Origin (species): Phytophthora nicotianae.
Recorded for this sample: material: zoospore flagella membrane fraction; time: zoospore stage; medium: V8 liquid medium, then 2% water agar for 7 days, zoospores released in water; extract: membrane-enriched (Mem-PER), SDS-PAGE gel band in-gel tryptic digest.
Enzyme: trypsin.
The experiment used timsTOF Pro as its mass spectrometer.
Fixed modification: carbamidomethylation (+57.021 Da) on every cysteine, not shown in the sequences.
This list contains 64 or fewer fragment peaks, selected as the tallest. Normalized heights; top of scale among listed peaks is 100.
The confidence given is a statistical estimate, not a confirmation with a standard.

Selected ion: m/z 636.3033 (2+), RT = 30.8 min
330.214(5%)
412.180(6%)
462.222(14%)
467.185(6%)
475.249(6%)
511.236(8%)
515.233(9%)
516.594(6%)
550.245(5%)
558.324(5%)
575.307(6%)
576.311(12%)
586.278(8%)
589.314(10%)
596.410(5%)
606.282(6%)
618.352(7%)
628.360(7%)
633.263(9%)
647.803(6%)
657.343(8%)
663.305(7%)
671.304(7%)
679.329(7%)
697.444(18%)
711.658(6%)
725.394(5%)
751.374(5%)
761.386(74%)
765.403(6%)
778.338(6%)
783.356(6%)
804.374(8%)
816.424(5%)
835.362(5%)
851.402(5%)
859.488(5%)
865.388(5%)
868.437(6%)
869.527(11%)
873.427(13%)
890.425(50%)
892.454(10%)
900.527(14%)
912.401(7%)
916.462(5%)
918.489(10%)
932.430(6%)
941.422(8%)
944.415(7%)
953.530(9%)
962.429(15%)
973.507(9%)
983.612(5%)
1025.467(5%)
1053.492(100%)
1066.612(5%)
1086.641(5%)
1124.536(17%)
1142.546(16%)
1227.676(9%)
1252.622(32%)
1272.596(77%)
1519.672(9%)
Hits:
  FAYEWLDAEK 99%
Explained intensity: 33% | Measured neutral mass: 1270.592 Da
Peak assignments:
  462.222 y4
  575.307 y5
  761.386 y6
  890.425 y7
  1053.492 y8
  1124.536 y9